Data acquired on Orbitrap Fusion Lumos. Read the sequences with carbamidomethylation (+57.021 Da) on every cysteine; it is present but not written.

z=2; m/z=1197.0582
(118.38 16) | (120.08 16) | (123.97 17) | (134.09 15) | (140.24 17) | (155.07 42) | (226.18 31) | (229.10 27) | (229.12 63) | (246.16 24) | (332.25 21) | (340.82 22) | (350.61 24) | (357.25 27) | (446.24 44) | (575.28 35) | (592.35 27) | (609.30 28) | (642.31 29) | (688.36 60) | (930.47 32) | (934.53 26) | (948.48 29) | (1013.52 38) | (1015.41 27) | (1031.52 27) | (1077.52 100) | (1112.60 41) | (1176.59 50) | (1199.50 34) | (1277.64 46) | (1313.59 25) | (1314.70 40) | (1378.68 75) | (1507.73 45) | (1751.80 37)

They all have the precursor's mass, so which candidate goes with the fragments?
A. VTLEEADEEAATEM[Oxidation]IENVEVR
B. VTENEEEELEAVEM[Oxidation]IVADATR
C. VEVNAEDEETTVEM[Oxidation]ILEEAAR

Answer: C (VEVNAEDEETTVEM[Oxidation]ILEEAAR). Count of matched b and y ions: 0 for A, 0 for B and 14 for C.

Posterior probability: 99%
Assigned peaks:
- 1077.52: y9
- 1378.68: y12
- 229.12: b2
- 688.36: y6
- 1176.59: y10
- 1277.64: y11
- 1507.73: y13
- 446.24: y4
- 1112.60: y10-CH4SO
- 1314.70: y12-CH4SO
- 1013.52: y9-CH4SO
- 1751.80: y15
- 575.28: y5
- 1199.50: b11-H2O
- 930.47: y8-H2O
- 642.31: b6
- 948.48: y8
- 1015.41: b9
- 246.16: y2